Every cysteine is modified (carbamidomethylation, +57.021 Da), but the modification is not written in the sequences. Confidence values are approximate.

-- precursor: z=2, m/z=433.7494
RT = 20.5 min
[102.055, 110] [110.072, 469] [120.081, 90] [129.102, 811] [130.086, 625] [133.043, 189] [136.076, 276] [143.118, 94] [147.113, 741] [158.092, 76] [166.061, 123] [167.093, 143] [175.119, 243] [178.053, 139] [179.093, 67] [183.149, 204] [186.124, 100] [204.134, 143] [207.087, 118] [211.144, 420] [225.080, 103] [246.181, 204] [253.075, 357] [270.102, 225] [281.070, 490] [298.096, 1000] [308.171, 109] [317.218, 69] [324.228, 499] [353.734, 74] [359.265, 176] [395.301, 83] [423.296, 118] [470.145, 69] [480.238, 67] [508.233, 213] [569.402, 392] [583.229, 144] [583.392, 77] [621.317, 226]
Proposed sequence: CHPILVK (prob. 0.99)
Molecular formula: C39H67N11O9S
Calculated mass: 865.4844 Da
Share of listed intensity explained: 67%
Measured neutral mass: 865.484 Da
Stretches of unproven order: P3-I4
Fragment matches:
[102.055, 110] [?] [110.072, 469] [immonium H] [120.081, 90] [?] [129.102, 811] [y1-H2O+] [130.086, 625] [y1-NH3+] [133.043, 189] [a1+] [136.076, 276] [?] [143.118, 94] [?] [147.113, 741] [y1+] [158.092, 76] [?] [166.061, 123] [?] [167.093, 143] [?] [175.119, 243] [?] [178.053, 139] [?] [179.093, 67] [?] [183.149, 204] [internal PI-CO] [186.124, 100] [?] [204.134, 143] [?] [207.087, 118] [?] [211.144, 420] [internal PI] [225.080, 103] [?] [246.181, 204] [y2+] [253.075, 357] [?] [270.102, 225] [a2+] [281.070, 490] [?] [298.096, 1000] [b2+] [308.171, 109] [?] [317.218, 69] [?] [324.228, 499] [internal PIL] [353.734, 74] [y6++] [359.265, 176] [y3+] [395.301, 83] [?] [423.296, 118] [internal PILV] [470.145, 69] [?] [480.238, 67] [a4+] [508.233, 213] [b4+] [569.402, 392] [y5+] [583.229, 144] [?] [583.392, 77] [?] [621.317, 226] [b5+]

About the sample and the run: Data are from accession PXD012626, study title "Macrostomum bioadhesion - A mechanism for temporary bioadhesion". The biological source of the sample is Macrostomum lignano. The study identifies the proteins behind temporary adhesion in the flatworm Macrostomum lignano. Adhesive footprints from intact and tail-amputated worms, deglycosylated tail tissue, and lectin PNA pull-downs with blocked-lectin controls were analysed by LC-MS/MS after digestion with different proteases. Sample details: strain: DV1; material: adhesive footprints. Digestion enzyme: trypsin. Run on Q Exactive, fragmented with HCD.